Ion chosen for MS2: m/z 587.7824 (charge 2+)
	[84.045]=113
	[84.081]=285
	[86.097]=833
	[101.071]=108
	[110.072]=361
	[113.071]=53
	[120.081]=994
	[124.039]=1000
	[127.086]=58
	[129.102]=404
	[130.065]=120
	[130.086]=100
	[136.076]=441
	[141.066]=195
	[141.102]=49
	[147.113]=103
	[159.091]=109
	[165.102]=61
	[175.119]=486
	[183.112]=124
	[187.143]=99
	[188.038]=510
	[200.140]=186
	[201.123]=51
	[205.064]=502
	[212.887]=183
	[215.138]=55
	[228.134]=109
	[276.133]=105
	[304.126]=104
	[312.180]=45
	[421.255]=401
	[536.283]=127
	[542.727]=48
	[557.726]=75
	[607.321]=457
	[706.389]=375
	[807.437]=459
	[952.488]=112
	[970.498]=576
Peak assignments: y1 +R (175.119), y3 +FV (421.255), y4 +D (536.283), y5 +A (607.321), y6 +V (706.389), y7 +T (807.437), y8 +Y (970.498), b2 +GM[+15.9949] (205.064), y8-H2O (952.488), b2-CH4SO (141.066), int TV-H2O (183.112), int TV (201.123), immonium F (120.081), immonium Y (136.076)
Interpretation: GM[+15.9949]YTVADFVR - 99%
Mods: oxidation on M2
Theoretical neutral mass: 1173.5488 Da
Precursor mass error: +1.2 ppm
Explained intensity: 50%
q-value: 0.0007
Organism: Dreissena polymorpha
Neutral mass: 1173.550 Da
Residues the ladder does not order: G1-M2, F8-V9

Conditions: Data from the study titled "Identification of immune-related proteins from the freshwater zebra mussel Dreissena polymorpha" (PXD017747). Sample: Dreissena polymorpha. Digestion: trypsin. The experiment used Q Exactive HF as its mass spectrometer.